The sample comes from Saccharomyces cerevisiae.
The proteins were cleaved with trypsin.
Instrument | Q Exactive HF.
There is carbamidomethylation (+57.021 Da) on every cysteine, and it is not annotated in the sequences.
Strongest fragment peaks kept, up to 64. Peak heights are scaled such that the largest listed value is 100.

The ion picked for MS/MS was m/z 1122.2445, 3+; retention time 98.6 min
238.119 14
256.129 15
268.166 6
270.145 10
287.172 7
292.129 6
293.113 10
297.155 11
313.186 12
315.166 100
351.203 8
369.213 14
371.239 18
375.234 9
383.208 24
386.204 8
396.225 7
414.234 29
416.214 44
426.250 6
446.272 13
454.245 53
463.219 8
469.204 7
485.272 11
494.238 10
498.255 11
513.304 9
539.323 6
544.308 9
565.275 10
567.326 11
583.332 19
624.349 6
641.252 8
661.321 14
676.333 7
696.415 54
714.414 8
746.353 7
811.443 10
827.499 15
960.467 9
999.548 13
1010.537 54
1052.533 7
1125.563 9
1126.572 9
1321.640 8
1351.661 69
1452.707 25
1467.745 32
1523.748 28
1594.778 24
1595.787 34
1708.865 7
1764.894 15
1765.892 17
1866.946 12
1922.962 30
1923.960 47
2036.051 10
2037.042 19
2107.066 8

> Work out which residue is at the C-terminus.
Arginine [R].

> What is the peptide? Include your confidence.
TNVVVAYEPVWAIGTGLAATPEDAQDIHASIR
Reliability: near certain

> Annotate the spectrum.
int ATP = 270.145, a3 = 287.172, int YE = 293.113, b3-H2O = 297.155, int NVV = 313.186, b3 = 315.166, y3 = 375.234, int PVW = 383.208, b4-H2O = 396.225, b4 = 414.234, y4 = 446.272, int PVWA = 454.245, int VAYE = 463.219, int QDIH = 494.238, b5 = 513.304, int PVWAI = 567.326, y5 = 583.332, int PVWAIG = 624.349, y12++ = 676.333, y6 = 696.415, y7 = 811.443, y9 = 1010.537, y10 = 1125.563, y10 isotope = 1126.572, y12 = 1351.661, y13 = 1452.707, y28-NH3++ = 1467.745, y14 = 1523.748, y15 = 1594.778, y15 isotope = 1595.787, y17 = 1764.894, y17 isotope = 1765.892, y19 = 1922.962, y19 isotope = 1923.960, y20 = 2036.051, y20 isotope = 2037.042, y21 = 2107.066

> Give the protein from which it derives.
Triosephosphate isomerase (TPI1, P00942), residues 158 to 189.